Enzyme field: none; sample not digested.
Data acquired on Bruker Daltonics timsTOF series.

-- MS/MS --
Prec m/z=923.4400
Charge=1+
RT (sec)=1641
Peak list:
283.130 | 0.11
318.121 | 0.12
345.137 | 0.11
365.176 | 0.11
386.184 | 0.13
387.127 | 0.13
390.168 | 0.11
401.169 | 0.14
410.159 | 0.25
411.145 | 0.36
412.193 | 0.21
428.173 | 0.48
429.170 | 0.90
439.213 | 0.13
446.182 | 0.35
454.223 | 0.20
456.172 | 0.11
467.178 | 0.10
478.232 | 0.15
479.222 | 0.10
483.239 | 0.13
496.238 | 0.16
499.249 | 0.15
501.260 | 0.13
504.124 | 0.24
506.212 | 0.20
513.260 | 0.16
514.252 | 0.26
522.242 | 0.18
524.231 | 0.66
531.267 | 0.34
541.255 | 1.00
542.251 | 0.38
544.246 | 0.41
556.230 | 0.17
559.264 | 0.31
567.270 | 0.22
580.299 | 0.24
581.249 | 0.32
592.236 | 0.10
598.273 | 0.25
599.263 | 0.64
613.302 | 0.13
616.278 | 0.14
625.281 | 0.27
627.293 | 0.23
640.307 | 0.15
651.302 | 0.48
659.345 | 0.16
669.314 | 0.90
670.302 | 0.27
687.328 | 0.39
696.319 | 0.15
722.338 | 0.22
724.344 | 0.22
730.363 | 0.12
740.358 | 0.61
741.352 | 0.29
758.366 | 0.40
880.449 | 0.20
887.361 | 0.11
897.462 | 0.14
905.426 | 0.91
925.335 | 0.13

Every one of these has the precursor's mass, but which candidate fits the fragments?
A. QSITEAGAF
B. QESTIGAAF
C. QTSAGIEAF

Candidate B, QESTIGAAF. Ion matches (b and y): 4 for A, 7 for B and 2 for C.

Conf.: 0.99
What each peak is: [(365.176, "y4+"), (345.137, "b3+"), (446.182, "b4+"), (559.264, "b5+"), (616.278, "b6+"), (687.328, "b7+"), (758.366, "b8+"), (428.173, "b4-H2O+"), (541.255, "b5-H2O+"), (542.251, "b5-NH3+"), (598.273, "b6-H2O+"), (599.263, "b6-NH3+"), (669.314, "b7-H2O+"), (670.302, "b7-NH3+"), (740.358, "b8-H2O+"), (531.267, "a5+"), (730.363, "a8+"), (905.426, "p-H2O+"), (318.121, "internal-EST"), (741.352, "b8-H2O+ iso1")]